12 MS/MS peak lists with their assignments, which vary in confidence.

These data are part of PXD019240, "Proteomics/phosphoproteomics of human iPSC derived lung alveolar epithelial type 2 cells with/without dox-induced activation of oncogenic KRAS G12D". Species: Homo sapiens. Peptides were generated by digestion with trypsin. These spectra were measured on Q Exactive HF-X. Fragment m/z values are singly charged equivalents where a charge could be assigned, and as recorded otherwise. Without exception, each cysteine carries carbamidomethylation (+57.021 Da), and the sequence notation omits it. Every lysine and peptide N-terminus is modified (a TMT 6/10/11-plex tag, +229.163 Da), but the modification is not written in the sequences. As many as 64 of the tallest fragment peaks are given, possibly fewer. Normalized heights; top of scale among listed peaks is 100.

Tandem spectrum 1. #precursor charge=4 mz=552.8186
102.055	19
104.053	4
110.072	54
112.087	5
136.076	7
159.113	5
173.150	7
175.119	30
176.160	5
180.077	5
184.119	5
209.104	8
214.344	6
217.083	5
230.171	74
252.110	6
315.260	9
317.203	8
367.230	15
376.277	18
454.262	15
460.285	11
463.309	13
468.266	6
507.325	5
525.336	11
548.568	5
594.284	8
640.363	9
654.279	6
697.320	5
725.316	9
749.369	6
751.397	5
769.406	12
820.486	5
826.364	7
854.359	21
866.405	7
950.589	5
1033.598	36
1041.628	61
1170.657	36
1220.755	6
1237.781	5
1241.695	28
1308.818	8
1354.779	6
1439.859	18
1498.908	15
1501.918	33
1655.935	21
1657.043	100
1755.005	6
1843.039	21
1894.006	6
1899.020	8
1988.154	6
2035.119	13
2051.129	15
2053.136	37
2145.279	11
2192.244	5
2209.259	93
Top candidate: HSVSEMASNKFKR (0.99)
Fragment annotation: tag ion = 230.171, imm H = 110.072, y1 = 175.119, y10 = 1655.935, imm E = 102.055, y8 = 1439.859, b1 = 367.230, b2 = 454.262, b5 = 769.406, a3 = 525.336, b4 = 640.363, y7 = 1308.818, y11 = 1755.005, y6-NH3 = 1220.755, y6 = 1237.781, imm R-NH3 = 112.087, b5-H2O = 751.397, b1 2+ = 184.119, precursor-NH3 4+ = 548.568, imm M = 104.053

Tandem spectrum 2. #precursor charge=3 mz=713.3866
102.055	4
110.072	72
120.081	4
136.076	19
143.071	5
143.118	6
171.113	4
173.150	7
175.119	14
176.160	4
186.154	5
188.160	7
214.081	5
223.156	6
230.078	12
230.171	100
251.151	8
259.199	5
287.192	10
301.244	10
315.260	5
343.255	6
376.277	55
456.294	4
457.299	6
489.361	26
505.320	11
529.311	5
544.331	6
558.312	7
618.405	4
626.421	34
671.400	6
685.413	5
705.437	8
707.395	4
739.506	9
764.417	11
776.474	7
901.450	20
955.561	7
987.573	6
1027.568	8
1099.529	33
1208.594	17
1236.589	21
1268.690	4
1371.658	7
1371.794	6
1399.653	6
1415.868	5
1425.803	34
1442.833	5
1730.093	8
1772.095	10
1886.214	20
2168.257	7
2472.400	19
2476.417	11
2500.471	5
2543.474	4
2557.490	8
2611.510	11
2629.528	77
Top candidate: INSYGYGDHYIHIK (0.99)
Fragment annotation: tag ion = 230.171, imm H = 110.072, y1 = 376.277, y3 = 626.421, b8 = 1099.529, y2 = 489.361, b9 = 1236.589, imm Y = 136.076, a9 = 1208.594, b5 = 764.417, y4 = 739.506, a10 = 1371.658, b1 = 343.255, b2 = 457.299, b3 = 544.331, b10 = 1399.653, a1 = 315.260, b4 = 707.395

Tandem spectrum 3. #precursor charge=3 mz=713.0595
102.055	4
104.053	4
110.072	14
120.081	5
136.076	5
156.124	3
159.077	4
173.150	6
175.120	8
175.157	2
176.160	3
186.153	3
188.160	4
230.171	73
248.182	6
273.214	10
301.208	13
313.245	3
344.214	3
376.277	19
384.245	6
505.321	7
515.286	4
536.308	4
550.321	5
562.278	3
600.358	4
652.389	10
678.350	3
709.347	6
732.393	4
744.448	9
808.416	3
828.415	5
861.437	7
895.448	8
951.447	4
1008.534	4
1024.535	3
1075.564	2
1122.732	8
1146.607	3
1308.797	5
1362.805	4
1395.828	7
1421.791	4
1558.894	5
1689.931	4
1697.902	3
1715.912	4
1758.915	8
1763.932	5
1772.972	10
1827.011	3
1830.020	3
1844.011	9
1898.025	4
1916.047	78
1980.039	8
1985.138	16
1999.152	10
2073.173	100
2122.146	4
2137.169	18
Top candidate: AM(ox)MYSGELKFEK (0.70) or AMM(ox)YSGELKFEK (0.30)
The peaks do not settle the modification site.
Fragment annotation, assuming the first: tag ion = 230.171, y1 = 376.277, precursor = 2137.169, b1 = 301.208, y3 = 652.389, y11-CH4SO = 1772.972, a1 = 273.214, y5 = 1122.732, y8 = 1395.828, y2 = 505.321, b2-CH4SO = 384.245, y7 = 1308.797, y9 = 1558.894, imm Y = 136.076, imm F = 120.081, b9-CH4SO = 1421.791, b7-CH4SO = 951.447, y10 = 1689.931, b3-CH4SO = 515.286, imm M = 104.053, imm E = 102.055, b4-CH4SO = 678.350, b10-NH3 2+ = 808.416, b11-CH4SO = 1697.902

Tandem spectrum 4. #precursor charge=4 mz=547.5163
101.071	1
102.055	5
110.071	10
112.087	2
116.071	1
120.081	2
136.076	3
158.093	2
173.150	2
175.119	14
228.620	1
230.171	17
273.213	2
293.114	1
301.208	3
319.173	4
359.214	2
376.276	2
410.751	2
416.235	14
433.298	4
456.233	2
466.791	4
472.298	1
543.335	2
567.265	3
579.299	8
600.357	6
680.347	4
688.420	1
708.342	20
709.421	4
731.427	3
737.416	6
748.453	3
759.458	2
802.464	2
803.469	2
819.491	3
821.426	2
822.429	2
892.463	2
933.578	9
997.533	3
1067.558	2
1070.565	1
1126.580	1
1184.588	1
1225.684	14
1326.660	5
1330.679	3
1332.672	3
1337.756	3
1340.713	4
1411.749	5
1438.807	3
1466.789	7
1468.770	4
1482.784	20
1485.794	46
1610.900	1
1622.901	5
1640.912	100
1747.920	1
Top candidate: EIAGHIM(ox)EFSQDQHGSR (0.90)
Fragment annotation: tag ion = 230.171, y1 = 175.119, imm H = 110.071, b5 = 737.416, b4 = 600.357, imm E = 102.055, a5 = 709.421, y3 = 319.173, y5-NH3 = 567.265, b7 = 997.533, imm F = 120.081, b1 = 359.214, y4 = 456.233, b3 = 543.335, imm R-NH3 = 112.087, y1-NH3 = 158.093, b8 = 1126.580, imm Q = 101.071, b2 = 472.298, y4 2+ = 228.620

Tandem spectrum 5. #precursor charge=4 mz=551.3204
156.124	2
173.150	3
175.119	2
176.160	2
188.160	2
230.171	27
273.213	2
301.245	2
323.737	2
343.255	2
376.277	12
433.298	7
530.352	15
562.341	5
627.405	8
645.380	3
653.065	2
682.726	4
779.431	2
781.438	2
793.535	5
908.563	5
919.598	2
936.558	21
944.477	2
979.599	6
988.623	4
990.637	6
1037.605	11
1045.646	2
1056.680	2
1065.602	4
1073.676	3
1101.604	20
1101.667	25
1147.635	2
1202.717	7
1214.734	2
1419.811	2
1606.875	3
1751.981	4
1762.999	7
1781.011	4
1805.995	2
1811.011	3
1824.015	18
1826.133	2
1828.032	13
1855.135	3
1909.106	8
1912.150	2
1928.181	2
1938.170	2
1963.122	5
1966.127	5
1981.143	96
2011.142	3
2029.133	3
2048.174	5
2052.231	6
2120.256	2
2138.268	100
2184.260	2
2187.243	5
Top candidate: SKFDEM(ox)AKADK (0.90)
Fragment annotation: tag ion = 230.171, b4 = 936.558, y1 = 376.277, a5 = 1037.605, b10-CH4SO = 1762.999, y7-CH4SO = 1202.717, y5 = 990.637, a4 = 908.563, a3 = 793.535, y3 = 562.341, b5 = 1065.602, y6-CH4SO = 1073.676, y4 = 919.598

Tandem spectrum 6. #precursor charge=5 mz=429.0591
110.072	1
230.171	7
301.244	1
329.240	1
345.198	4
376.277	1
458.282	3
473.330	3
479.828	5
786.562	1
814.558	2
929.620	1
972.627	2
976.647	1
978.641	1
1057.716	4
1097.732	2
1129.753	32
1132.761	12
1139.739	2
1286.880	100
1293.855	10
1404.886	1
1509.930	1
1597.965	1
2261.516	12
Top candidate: DLSSSEPVHAKKR (0.90)
Fragment annotation: y7 = 1293.855, tag ion = 230.171, b1 = 345.198, b2 = 458.282, y5 = 1097.732, imm H = 110.072, y8-H2O = 1404.886, y9 = 1509.930

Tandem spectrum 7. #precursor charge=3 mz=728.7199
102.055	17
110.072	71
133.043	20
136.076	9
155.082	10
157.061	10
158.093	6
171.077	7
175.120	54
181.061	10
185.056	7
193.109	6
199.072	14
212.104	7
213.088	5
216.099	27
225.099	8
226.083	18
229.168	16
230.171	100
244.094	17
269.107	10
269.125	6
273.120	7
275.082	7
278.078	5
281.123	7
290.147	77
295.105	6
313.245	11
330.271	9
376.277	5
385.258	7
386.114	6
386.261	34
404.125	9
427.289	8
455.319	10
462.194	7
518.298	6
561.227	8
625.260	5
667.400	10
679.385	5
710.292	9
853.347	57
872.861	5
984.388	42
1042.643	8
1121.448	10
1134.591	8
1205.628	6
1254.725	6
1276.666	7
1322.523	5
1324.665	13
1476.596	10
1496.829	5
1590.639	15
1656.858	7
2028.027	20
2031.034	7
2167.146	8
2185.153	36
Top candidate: CEKEEAATQSSEK (0.90)
Fragment annotation: tag ion = 230.171, imm C(cam) = 133.043, imm E = 102.055, b5 = 1134.591, b7 = 1276.666, b6 = 1205.628, y1 = 376.277, y4 = 679.385

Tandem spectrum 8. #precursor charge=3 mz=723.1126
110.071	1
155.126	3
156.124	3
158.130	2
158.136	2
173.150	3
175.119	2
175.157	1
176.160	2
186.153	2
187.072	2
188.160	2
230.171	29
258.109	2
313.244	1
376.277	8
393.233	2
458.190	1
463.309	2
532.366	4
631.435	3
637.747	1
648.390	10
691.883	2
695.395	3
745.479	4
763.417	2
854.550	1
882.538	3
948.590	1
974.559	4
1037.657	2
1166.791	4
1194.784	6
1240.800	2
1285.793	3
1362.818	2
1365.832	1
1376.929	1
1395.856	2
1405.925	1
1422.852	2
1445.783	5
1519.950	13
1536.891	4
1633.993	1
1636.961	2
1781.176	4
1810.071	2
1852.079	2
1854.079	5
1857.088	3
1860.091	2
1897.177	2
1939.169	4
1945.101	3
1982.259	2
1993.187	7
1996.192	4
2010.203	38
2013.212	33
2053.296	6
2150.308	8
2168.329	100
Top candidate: YKSKPLDNASK (0.90)
Fragment annotation: tag ion = 230.171, b7 = 1519.950, y4 = 648.390, y1 = 376.277, b4 = 1194.784, a4 = 1166.791, y2 = 463.309, y5 = 763.417, b1 = 393.233, b8 = 1633.993

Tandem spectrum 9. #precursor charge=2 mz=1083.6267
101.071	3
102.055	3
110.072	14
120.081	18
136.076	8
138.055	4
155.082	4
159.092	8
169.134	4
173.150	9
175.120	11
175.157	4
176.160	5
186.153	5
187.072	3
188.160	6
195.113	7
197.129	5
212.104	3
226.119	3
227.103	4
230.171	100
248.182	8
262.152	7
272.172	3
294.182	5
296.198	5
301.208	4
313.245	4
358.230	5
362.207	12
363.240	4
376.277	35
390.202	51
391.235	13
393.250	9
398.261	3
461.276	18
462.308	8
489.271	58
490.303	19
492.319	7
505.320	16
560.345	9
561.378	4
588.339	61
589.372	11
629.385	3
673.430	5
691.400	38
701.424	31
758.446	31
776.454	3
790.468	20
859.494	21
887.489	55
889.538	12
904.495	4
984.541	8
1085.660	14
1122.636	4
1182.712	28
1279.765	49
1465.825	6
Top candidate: CVVLGEPPPVVVWEK (0.99)
Fragment annotation: tag ion = 230.171, b3 = 588.339, b2 = 489.271, b6 = 887.489, b1 = 390.202, y9 = 1279.765, y3 = 691.400, y1 = 376.277, b4 = 701.424, b5 = 758.446, y8 = 1182.712, a6 = 859.494, y4 = 790.468, internal PPPVV = 490.303, a2 = 461.276, y2 = 505.320, y7 = 1085.660, internal PPPV = 391.235, y5 = 889.538, a1 = 362.207, internal PPPVVV = 589.372, internal PPVV = 393.250, a3 = 560.345, imm W = 159.092, b7 = 984.541, internal PP = 195.113, internal PPVVV = 492.319, y11 = 1465.825, a4 = 673.430, internal PV = 197.129, internal PPV = 294.182, internal PVV = 296.198, internal PV-CO = 169.134, internal EP = 227.103, internal GE = 187.072, imm E = 102.055

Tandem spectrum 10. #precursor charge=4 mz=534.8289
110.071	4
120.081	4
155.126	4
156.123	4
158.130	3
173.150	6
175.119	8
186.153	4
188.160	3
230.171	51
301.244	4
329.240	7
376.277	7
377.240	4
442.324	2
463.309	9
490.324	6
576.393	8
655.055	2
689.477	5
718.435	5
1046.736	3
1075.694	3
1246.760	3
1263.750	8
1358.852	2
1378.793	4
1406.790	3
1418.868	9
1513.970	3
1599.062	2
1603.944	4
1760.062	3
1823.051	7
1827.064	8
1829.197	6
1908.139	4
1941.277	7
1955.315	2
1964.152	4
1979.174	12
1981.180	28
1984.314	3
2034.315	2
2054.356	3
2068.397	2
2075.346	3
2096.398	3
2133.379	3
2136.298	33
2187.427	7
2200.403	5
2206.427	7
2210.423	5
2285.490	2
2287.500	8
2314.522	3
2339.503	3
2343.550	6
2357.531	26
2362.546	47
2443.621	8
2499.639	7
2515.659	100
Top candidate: FLIDKNGCVVKR (0.90)
Fragment annotation: tag ion = 230.171, precursor = 2136.298, y8 = 1418.868, y1 = 175.119, b2 = 490.324, b4 = 718.435, b1 = 377.240, imm F = 120.081, a8 = 1378.793, b8 = 1406.790, y11 = 1760.062, b5 = 1075.694, b7 = 1246.760

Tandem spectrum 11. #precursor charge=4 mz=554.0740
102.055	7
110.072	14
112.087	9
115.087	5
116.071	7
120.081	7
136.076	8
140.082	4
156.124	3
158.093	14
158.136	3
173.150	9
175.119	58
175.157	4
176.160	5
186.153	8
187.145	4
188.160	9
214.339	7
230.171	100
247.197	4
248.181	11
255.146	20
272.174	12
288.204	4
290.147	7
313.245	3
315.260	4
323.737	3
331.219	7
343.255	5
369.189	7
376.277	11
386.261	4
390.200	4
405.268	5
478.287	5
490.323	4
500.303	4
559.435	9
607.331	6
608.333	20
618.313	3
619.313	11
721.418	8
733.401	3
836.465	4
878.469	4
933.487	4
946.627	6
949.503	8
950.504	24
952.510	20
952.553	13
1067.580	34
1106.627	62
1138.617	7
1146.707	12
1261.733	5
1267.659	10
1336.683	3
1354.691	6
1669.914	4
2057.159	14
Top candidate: KSYDDAESLKTLR (0.99)
Fragment annotation: tag ion = 230.171, y1 = 175.119, b5 = 1067.580, y1-NH3 = 158.093, b4 = 952.553, y8 = 1146.707, b7 = 1267.659, imm R-NH3 = 112.087, a1 = 559.435, imm Y = 136.076, b6 = 1138.617, imm E = 102.055, b8 = 1354.691, y6 = 946.627, y9 = 1261.733, y2 = 288.204, b8-H2O = 1336.683

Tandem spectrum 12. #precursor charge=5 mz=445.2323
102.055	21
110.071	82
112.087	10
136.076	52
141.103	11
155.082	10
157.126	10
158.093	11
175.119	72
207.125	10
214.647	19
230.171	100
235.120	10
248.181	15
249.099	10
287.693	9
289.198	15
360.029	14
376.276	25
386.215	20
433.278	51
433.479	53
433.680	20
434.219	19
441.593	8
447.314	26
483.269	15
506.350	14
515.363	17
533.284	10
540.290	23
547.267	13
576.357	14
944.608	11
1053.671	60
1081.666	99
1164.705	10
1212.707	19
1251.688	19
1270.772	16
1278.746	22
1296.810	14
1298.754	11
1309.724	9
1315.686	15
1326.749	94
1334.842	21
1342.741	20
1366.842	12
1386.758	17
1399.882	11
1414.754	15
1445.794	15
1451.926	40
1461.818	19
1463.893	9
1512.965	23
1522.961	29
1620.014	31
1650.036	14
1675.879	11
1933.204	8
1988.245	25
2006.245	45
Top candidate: RGSKGHMNYEGPGM(ox)AR (0.75) or RGSKGHMNYEGP(ox)GMAR (0.10)
The peaks do not settle the modification site.
Fragment annotation, assuming the first: tag ion = 230.171, b6 = 1081.666, b8 = 1326.749, imm H = 110.071, y1 = 175.119, a6 = 1053.671, imm Y = 136.076, b10 3+ = 540.290, imm E = 102.055, y4-CH4SO = 386.215, b7 = 1212.707, y5-CH4SO = 483.269, y5 = 547.267, a8 = 1298.754, b5 = 944.608, b11 = 1675.879, y1-NH3 = 158.093, imm R-NH3 = 112.087, b8-NH3 = 1309.724